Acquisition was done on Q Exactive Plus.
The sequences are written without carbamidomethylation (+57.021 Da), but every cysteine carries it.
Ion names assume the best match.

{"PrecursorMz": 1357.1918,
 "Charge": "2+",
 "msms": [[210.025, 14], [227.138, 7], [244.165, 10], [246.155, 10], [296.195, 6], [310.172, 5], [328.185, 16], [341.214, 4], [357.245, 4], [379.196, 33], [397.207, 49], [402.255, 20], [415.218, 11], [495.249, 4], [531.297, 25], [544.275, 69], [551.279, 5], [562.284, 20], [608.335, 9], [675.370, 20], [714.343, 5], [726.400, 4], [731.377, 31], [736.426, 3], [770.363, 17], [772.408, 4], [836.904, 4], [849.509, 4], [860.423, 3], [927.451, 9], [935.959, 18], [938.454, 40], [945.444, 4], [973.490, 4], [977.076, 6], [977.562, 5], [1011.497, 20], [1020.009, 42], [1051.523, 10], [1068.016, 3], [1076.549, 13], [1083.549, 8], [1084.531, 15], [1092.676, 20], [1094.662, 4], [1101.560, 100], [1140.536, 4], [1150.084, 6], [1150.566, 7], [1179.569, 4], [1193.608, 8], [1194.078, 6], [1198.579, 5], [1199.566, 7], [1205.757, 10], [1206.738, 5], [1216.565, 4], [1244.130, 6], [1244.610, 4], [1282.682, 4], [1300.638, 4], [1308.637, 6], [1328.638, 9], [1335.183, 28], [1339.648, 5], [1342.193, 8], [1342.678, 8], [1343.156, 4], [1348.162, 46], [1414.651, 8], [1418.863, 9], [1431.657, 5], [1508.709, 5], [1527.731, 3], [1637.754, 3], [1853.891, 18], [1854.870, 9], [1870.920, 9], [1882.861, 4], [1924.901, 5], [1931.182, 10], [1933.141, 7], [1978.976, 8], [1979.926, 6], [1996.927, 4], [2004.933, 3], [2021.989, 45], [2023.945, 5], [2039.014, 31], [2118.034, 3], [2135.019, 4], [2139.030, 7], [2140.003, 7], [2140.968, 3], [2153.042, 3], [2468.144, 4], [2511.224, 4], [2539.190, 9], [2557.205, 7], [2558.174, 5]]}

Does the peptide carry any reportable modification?
Yes. The peptide carries the following: acetylation on the N-terminus.

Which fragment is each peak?
y2 +AR (246.155), y3 +R (402.255), y4 +E (531.297), y6 +AE (731.377), y7 +E (860.423), y8 +L (973.490), y9 +Q (1101.560), y10 +D (1216.565), y12 +SQ (1431.657), y14++ +QL (836.904), y16 +PT (1870.920), y16++ (935.959), y18 +PA (2039.014), y18++ (1020.009), y19++ +L (1076.549), y20++ +F (1150.084), y21++ +S (1193.608), y22++ +T (1244.130), y23++ +L (1300.638), b2 +[+42.0106]-AL (227.138), b3 +T (328.185), b4 +S (415.218), b5 +F (562.284), b6 +L (675.370), b7 +P (772.408), b12 (1282.682), y6-NH3 (714.343), y9-H2O (1083.549), y9-NH3 (1084.531), y10-H2O (1198.579), y10-NH3 (1199.566), y12-NH3 (1414.651), y13-NH3 (1527.731), y16-NH3++ (927.451), y17-NH3 (1924.901), y18-NH3 (2021.989), y18-NH3++ (1011.497), y19-NH3 (2135.019), y19-NH3++ (1068.016), b3-H2O (310.172), b4-H2O (397.207), b5-H2O (544.275), parent-H2O++ (1348.162), PAPTQ internal (495.249), PAPTQL internal (608.335)

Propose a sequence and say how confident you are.
[+42.0106]-ALTSFLPAPTQLSQDQLEAEERAR, confident

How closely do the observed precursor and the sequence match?
The calculated m/z comes out at 1357.1932, for an error of -1.0 ppm.